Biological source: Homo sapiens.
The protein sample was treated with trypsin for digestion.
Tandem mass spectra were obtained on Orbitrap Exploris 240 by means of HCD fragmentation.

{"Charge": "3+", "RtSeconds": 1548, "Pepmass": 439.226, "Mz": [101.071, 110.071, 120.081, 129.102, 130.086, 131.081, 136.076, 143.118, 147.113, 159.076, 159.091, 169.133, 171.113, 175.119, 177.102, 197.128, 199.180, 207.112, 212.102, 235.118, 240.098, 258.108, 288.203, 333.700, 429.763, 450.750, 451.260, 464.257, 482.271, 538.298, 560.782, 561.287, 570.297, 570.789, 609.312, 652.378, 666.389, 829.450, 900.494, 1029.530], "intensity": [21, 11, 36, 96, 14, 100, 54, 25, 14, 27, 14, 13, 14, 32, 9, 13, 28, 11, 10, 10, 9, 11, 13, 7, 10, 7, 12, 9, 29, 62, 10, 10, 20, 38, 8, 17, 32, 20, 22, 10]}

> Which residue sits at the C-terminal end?
R = arginine.

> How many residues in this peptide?
Residues: 11.

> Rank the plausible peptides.
SAQEAYKSYIR
Est. probability: 99%
Competing matches: nothing close

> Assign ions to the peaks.
mz,ion
101.071,imm(Q)
131.081,a2
136.076,imm(Y)
159.076,b2
175.119,y1
240.098,internal QE-H2O
258.108,internal QE
288.203,y2
333.700,y5²⁺
450.750,y7²⁺
451.260,y3
538.298,y4
570.297,y9-H2O²⁺
570.789,y9-NH3²⁺
666.389,y5
829.450,y6
900.494,y7
1029.530,y8

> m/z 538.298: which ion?
What appears at m/z 538.298 is y4, namely the last 4 residues (SYIR), charge 1+.

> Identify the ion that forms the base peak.
At m/z 131.081 the ion is a2, which denotes the first 2 residues (SA), charge 1+, minus CO.

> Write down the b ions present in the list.
b2.

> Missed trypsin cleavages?
1: after K7.